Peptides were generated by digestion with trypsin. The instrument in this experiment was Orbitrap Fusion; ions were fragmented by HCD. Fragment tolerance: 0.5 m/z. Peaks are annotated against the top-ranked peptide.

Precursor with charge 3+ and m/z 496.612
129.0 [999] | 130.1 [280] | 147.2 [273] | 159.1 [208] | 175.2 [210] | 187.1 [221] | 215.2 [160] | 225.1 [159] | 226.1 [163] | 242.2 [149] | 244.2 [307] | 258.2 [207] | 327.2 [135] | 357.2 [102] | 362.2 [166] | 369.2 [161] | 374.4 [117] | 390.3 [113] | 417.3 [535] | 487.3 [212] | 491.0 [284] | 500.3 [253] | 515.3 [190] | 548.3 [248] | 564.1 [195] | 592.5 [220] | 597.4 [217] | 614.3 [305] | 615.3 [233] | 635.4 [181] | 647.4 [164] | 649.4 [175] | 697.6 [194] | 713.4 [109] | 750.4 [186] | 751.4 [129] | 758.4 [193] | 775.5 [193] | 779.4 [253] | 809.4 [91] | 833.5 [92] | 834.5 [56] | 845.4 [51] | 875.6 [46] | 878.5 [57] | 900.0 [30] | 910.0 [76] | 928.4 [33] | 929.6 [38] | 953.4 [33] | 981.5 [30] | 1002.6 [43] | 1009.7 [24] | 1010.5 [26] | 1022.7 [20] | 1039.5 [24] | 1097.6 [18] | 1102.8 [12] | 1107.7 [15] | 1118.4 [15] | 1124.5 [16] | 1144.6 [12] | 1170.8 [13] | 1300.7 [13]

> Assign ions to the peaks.
147.2 is y1 +K; 362.2 is y3 +SK; 548.3 is y4 +W; 647.4 is y5 +V; 775.5 is y6 +Q; 258.2 is b2 +KE; 515.3 is b4 +EQ; 614.3 is b5 +V; 713.4 is b6 +V; 357.2 is b6^2; 564.1 is b9^2 +QVW; 758.4 is y6-NH3; 369.2 is b3-H2O; 597.4 is b5-NH3; 487.3 is y8^2 or a4; 491.0 is prec-H2O^3; 159.1 is Imm-W

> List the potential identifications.
KEEQVVQVWSKK
Certainty: 0.99